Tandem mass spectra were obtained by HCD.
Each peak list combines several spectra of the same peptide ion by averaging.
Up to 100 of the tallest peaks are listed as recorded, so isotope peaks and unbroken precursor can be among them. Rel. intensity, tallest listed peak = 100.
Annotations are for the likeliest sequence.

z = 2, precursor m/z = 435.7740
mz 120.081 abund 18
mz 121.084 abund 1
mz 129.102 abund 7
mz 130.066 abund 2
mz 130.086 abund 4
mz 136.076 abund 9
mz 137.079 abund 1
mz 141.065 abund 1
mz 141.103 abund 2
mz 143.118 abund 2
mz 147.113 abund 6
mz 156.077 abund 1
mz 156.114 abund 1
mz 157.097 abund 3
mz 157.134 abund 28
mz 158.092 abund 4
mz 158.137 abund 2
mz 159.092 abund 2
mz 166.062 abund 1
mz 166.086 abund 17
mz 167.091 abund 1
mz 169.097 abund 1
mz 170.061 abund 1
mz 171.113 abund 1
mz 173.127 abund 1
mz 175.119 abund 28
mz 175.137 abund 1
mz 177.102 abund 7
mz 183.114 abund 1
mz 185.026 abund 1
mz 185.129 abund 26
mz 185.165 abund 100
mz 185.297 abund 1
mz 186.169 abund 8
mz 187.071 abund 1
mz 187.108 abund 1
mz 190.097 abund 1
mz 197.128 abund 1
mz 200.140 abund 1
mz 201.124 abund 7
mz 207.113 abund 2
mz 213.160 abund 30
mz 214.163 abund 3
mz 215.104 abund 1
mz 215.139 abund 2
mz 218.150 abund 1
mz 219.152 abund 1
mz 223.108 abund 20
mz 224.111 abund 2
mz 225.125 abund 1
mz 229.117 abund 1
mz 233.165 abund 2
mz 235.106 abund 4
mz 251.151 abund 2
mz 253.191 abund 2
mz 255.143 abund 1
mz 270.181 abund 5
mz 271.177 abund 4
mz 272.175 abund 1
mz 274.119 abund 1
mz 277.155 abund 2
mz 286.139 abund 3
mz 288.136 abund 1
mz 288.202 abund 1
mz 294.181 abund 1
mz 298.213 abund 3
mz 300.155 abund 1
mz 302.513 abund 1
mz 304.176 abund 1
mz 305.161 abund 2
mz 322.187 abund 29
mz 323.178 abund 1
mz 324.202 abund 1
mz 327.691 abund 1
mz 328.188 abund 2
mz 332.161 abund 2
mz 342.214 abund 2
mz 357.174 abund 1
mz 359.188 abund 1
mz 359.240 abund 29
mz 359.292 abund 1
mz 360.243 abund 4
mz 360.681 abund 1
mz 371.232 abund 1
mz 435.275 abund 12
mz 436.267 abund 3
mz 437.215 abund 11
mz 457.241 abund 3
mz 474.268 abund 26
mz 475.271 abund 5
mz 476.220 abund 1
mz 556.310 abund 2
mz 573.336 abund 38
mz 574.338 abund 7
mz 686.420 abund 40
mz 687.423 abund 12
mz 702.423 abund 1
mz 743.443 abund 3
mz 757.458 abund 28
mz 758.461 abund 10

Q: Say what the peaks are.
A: 175.119 is y1, 288.202 is y2, 359.240 is y3, 474.268 is y4, 573.336 is y5, 686.420 is y6, 757.458 is y7, 185.129 is b2, 298.213 is b3, 158.092 is y1-NH3, 271.177 is y2-NH3, 342.214 is y3-NH3, 457.241 is y4-NH3, 556.310 is y5-NH3, 157.134 is a2, 185.165 is int. IV-CO, 187.071 is int. DA, 187.108 is int. VD-CO, 213.160 is int. IV, 215.104 is int. VD, 286.139 is int. VDA, 300.155 is int. DAI, 328.188 is int. IVD, 158.137 is a2 isotope, 186.169 is int. IV-CO isotope, 214.163 is int. IV isotope, 272.175 is y2-NH3 isotope, 360.243 is y3 isotope, 475.271 is y4 isotope, 574.338 is y5 isotope, 687.423 is y6 isotope, 758.461 is y7 isotope

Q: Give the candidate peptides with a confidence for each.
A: IAIVDAIR
Estimated confidence: 99%

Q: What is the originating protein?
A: HTH-type transcriptional repressor NanR (nanR, P0A8W0), residues 223 to 230.

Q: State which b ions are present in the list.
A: b2 and b3.